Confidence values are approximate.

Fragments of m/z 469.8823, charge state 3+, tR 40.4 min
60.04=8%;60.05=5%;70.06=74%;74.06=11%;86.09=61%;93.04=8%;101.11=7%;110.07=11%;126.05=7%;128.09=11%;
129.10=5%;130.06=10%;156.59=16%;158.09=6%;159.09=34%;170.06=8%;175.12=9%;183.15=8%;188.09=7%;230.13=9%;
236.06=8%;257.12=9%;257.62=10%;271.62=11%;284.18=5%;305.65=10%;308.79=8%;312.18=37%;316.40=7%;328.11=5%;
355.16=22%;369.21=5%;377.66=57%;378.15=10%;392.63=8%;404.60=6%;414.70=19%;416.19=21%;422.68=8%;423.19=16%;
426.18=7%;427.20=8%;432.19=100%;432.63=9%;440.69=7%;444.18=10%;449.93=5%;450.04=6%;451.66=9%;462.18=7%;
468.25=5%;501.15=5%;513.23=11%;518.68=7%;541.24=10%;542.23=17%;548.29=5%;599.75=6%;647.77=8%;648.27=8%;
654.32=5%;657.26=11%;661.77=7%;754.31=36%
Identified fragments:
- P immonium, 70.06
- L/I immonium, 86.09
- H immonium, 110.07
- y2²⁺, 156.59
- y1-NH3, 158.09
- W immonium, 159.09
- y1, 175.12
- a2, 183.15
- y4²⁺, 271.62
- y2, 312.18
- int. PDD, 328.11
- y6²⁺, 377.66
- y3, 427.20
- y11³⁺, 432.19
- int. GEAW, 444.18
- y7-NH3²⁺, 462.18
- b5, 468.25
- int. PGEAW, 541.24
- y4, 542.23
- y11²⁺, 647.77
- b6, 654.32
- y5, 657.26
- y6, 754.31
Candidate: LPGEAWPDDDHR
Assignment confidence: very strong
Also possible: none found
Chemical formula: C61H86N18O21
Theoretical neutral mass: 1406.6215 Da
Matched intensity: 60%
Observed mass: 1406.625 Da

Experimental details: Sample origin: Haloferax mediterranei ATCC 33500. The sample: strain: R-4 (ATCC 33500); material: membrane fraction (detergent micelles); genotype: wild type; treatment: anaerobic with 50 mM nitrate (denitrifying); time: 6 days anaerobic incubation; medium: 20% salt water with 0.5% yeast extract; extract: Triton X-100 solubilised membrane proteins; method: reversed-phase peptide LC, positive ESI QTOF, Auto MS/MS. enzyme=trypsin. Ions fragmented via CID.